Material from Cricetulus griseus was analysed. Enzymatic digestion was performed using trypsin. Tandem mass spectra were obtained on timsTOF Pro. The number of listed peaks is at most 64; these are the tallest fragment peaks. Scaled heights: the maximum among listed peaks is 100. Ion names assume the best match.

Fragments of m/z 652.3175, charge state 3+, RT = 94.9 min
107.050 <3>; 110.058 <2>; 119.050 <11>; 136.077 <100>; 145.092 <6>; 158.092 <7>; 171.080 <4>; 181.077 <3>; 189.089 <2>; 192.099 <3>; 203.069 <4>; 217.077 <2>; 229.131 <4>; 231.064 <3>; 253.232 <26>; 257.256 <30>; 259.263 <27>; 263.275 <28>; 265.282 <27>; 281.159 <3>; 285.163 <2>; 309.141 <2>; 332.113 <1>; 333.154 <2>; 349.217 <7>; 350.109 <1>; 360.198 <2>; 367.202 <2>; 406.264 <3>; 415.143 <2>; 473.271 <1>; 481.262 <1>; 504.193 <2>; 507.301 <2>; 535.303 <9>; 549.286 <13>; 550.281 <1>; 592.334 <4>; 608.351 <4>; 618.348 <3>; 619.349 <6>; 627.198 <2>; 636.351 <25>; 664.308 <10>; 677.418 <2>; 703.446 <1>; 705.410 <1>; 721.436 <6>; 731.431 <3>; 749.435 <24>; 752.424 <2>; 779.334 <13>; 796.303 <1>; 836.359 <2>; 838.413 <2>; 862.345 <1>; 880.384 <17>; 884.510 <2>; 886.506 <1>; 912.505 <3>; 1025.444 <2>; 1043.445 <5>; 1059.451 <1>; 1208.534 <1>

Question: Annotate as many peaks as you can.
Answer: 136.077: Y immonium, 636.351: b3, 749.435: b4, 880.384: y8, 549.286: y5, 779.334: y7, 664.308: y6, 535.303: b2, 158.092: y1-NH3, 721.436: a4, 1043.445: y9, 229.131: y2-NH3, 608.351: a3, 912.505: b5, 618.348: b3-H2O, 731.431: b4-H2O, 406.264: b1, 884.510: a5, 1025.444: y9-H2O

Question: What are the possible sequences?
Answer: [TMTpro]-TETLYYTDDTAMAR, probability 0.99

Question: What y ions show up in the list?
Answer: y5, y6, y7, y8 and y9.

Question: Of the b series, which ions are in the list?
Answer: b1, b2, b3, b4 and b5.

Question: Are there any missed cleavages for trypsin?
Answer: None were missed.

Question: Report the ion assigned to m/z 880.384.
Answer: m/z 880.384 = y8; the last 8 residues (TDDTAMAR), charge 1+.